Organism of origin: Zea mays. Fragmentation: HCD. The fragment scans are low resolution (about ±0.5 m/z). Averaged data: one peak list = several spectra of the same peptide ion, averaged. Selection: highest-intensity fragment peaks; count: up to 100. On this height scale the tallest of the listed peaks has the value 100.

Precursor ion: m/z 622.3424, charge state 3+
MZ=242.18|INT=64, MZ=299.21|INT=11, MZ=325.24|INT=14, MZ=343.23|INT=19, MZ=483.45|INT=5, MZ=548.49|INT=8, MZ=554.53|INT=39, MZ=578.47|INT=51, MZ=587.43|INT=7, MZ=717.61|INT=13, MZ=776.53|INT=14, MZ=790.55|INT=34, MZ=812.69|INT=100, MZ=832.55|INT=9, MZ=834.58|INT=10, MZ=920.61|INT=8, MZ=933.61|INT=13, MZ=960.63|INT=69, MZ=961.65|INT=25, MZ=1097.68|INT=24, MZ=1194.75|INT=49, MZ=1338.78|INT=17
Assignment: LQTAIGSPHGLVISTDAGK
Confidence: very strong
Modifications: none
Intensity explained: 81%
Residues whose order the peaks leave open: L1-Q2, A4-I5, G6-S7, G10-L11, S14-K19
Labelled peaks: b_2 at 242.18 | b_3-18 at 325.24 | b_3 at 343.23 | y_6 at 578.47 | b_12^2 at 587.43 | y_15-18^2 at 717.61 | y_8 at 790.55 | y_17^2 at 812.69 | y_10 at 960.63 | y_10+i at 961.65 | y_11 at 1097.68 | y_12 at 1194.75 | y_14 at 1338.78